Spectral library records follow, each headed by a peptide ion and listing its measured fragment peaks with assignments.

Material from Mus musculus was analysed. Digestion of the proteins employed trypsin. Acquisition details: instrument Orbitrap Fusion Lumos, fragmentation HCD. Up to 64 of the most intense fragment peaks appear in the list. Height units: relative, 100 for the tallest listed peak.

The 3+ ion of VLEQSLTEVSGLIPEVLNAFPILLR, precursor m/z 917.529
120.081: 5 Imm-F
153.535: 4
175.119: 15 y1+
178.203: 21
183.149: 9 internal IP-CO
185.165: 11 a2+
199.108: 19 internal PE-CO
211.144: 9 internal IP
213.160: 9 b2+
227.103: 56 internal PE
240.098: 6 internal EQ-H2O
243.134: 4 internal LE
258.108: 4 internal EQ
282.181: 4
288.203: 4 y2+
298.176: 4
299.172: 4 internal LNA
324.228: 10 internal LIP
326.171: 31 internal PEV
327.130: 4
342.203: 4 b3+
371.193: 5 internal LEQ
384.261: 5 y3-NH3+
395.193: 6
401.287: 5 y3+
411.261: 4
413.203: 5
437.313: 4 internal PILL
439.256: 7 internal IPEV
440.214: 4
508.277: 4
512.272: 6
523.252: 4
536.272: 4
539.283: 4 b5-H2O+
541.262: 4
553.298: 6 internal PEVLN
557.294: 5 b5+
569.294: 4
572.323: 4
594.398: 7 y5-NH3+
611.424: 37 y5+
624.336: 9 internal PEVLNA
670.378: 4 b6+
689.367: 6
740.414: 6
751.362: 4
753.415: 4 b7-H2O+
758.493: 38 y6+
771.418: 4 b7+
829.530: 24 y7+
836.436: 6
882.458: 8 b8-H2O+
900.467: 10 b8+
926.547: 5 y8-NH3+
943.572: 49 y8+
1039.634: 4 y9-NH3+
1056.657: 40 y9+
1125.580: 4 b11-H2O+
1155.725: 24 y10+
1184.681: 4
1284.767: 9 y11+
1364.795: 8 y12-NH3+
1381.820: 100 y12+
Match confidence: confident, 99%